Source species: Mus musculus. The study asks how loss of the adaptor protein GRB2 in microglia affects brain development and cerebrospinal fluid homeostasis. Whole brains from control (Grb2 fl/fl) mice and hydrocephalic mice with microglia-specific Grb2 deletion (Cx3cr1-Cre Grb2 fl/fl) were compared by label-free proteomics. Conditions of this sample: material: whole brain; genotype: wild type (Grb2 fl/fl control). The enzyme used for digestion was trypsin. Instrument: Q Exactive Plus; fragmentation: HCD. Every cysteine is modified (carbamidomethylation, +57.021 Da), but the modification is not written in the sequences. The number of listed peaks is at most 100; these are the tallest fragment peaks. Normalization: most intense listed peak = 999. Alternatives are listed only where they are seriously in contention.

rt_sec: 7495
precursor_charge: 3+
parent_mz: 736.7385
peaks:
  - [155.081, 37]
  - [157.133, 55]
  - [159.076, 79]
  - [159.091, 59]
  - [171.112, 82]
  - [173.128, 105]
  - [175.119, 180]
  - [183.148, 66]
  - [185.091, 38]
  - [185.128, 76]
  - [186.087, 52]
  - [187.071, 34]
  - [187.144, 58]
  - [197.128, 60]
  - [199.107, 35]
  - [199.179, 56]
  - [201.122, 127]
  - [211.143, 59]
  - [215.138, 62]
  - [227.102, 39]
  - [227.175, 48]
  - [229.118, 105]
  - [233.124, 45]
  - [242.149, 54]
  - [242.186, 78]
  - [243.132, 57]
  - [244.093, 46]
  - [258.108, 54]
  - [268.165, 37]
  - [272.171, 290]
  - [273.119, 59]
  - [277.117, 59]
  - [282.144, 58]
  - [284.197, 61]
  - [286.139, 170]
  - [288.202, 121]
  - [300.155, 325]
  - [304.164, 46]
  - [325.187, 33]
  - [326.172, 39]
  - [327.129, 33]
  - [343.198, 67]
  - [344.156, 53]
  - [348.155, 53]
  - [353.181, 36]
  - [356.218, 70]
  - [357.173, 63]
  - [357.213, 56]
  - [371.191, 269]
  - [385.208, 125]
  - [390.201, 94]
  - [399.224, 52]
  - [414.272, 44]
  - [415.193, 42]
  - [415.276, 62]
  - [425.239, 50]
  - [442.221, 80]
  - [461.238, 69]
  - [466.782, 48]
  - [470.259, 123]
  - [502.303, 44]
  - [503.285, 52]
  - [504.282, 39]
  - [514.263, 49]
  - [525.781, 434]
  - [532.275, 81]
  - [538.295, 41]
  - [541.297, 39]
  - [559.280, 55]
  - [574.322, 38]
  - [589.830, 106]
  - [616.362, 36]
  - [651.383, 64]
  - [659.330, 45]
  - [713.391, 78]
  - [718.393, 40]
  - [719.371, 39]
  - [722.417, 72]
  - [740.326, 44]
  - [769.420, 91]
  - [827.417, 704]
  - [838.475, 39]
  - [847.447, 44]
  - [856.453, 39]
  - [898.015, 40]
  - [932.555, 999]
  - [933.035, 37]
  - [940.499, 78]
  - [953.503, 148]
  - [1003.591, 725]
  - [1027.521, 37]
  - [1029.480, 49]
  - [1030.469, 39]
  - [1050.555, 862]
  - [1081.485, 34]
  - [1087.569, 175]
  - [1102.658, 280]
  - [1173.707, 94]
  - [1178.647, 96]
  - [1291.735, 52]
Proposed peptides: {"ASGQAFELILKPPSPISEAPR": 0.99}
Mods: none; Cleavages seen: 12 of 20; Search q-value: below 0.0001; Measured neutral mass: 2207.194 Da; Residues whose order the peaks leave open: A1-S2, G3-Q4, F6-I9, P15-I16, S17-A19
Ion assignments: 159.076 b2 | 175.119 y1 | 272.171 y2 | 273.119 int. SGQ | 282.144 int. PPS | 327.129 b4-NH3 | 344.156 b4 | 348.155 int. AFE | 356.218 int. ELI | 385.208 int. SPIS | 390.201 int. FEL | 415.193 b5 | 461.238 int. AFEL | 503.285 int. FELI | 525.781 y10++ | 559.280 y5 | 589.830 y11++ | 769.420 y7 | 856.453 y8 | 933.035 y17++ | 953.503 y9 | 1050.555 y10 | 1178.647 y11 | 1291.735 y12